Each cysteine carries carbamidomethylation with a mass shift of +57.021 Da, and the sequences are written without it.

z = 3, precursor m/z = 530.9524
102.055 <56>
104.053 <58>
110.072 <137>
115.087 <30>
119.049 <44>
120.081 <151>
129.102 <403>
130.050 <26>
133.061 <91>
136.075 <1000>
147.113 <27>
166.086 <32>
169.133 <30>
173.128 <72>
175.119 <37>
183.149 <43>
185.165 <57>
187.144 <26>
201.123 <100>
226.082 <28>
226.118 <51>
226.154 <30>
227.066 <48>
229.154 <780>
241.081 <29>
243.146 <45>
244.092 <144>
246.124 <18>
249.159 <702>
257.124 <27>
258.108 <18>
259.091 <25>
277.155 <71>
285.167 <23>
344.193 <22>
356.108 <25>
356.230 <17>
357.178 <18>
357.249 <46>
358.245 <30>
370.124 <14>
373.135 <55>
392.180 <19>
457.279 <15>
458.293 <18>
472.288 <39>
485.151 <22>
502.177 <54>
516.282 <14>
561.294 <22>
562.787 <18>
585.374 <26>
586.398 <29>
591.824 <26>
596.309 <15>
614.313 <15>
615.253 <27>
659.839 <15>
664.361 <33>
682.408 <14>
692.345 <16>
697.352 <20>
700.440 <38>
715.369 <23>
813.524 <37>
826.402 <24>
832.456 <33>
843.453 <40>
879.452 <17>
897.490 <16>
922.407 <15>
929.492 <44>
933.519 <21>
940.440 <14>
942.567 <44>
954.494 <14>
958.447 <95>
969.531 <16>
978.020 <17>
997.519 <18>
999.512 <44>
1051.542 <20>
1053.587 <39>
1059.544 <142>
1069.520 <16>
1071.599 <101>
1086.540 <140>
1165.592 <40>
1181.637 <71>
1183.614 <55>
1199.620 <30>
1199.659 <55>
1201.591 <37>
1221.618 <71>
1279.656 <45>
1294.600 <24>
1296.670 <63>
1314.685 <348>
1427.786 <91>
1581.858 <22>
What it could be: {"YIDQEELNKTKPI": "99%"}
Modifications: none; Monoisotopic mass: 1589.8301 Da; Matched intensity: 59%; Backbone bonds with an ion: 11 of 12; Neutral mass: 1589.835 Da
Fragment matches:
136.075  imm Y
229.154  y2
249.159  a2
1314.685  y11
244.092  int(DQ)
1071.599  y9
1427.786  y12
1181.637  y10-H2O
277.155  b2
1296.670  y11-H2O
102.055  imm E
1199.659  y10
373.135  int(DQE)
502.177  int(DQEE)
357.249  y3
243.146  int(NK)
942.567  y8
472.288  int(NKTK)
1053.587  y9-H2O
700.440  y6
813.524  y7
226.154  int(KP)
358.245  int(KTK)
586.398  y5
241.081  int(EE-H2O)
591.824  y10-NH3++
259.091  int(EE)
344.193  int(NKT)
392.180  b3
458.293  y4
357.178  int(IDQ)
258.108  int(QE)
356.230  int(LNK)
457.279  int(LNKT)

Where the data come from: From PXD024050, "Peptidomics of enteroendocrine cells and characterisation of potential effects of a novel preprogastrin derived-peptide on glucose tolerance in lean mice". Organism of origin: Mus musculus. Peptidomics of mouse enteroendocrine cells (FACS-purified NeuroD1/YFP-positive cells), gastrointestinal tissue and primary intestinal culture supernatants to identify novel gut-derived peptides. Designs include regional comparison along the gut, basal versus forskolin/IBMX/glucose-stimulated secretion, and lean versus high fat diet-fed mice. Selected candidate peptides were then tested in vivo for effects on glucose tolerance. No protease was added before measurement. What were the spectra measured on? Q Exactive.